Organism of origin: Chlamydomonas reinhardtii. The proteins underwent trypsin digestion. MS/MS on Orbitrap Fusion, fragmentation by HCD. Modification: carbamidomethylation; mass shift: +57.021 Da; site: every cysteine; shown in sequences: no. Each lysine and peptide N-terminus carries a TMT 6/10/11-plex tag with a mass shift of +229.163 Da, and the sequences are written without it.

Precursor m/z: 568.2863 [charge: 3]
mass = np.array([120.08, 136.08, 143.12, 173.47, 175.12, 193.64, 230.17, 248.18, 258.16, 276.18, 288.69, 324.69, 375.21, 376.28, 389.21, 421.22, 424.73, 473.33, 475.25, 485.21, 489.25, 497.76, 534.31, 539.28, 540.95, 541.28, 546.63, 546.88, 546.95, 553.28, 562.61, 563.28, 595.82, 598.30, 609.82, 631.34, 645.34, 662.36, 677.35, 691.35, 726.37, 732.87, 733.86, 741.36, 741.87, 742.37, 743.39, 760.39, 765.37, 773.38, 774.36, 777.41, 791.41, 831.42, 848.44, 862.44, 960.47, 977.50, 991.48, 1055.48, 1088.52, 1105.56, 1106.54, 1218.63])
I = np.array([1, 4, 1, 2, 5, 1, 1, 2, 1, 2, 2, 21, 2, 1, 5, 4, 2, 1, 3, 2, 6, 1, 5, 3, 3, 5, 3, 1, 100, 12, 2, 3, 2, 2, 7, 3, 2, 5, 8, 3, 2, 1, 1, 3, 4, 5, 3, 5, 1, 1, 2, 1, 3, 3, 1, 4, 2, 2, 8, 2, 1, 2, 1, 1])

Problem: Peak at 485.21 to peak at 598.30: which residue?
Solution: The spacing of 113.09 matches leucine or isoleucine (L/I), whose residue mass is 113.08.

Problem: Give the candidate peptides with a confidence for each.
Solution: RFDEAEQLYM(ox)R, 0.99

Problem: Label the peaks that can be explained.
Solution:
y(1): 175.12
y(3): 485.21
y(4): 598.30
y(5): 726.37
y(8): 1055.48
b(1)(2+): 193.64
b(3)(2+): 324.69
b(4): 777.41
b(4)(2+): 389.21
b(5): 848.44
b(5)(2+): 424.73
b(6): 977.50
b(6)(2+): 489.25
b(7): 1105.56
b(7)(2+): 553.28
b(8): 1218.63
b(8)(2+): 609.82
b(9)(2+): 691.35
y(2)-CH4SO: 258.16
y(3)-CH4SO: 421.22
y(4)-CH4SO: 534.31
y(5)-CH4SO: 662.36
y(6)-CH4SO: 791.41
y(7)-CH4SO: 862.44
y(8)-CH4SO: 991.48
b(3)-NH3: 631.34
b(4)-NH3: 760.39
b(5)-NH3: 831.42
b(6)-NH3: 960.47
b(7)-NH3: 1088.52
precursor-CH4SO(3+): 546.95
precursor-NH3(3+): 562.61
imm F: 120.08
imm Y: 136.08
whole tag: 230.17

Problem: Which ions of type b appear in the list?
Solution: b1, b3, b4, b5, b6, b7, b8 and b9.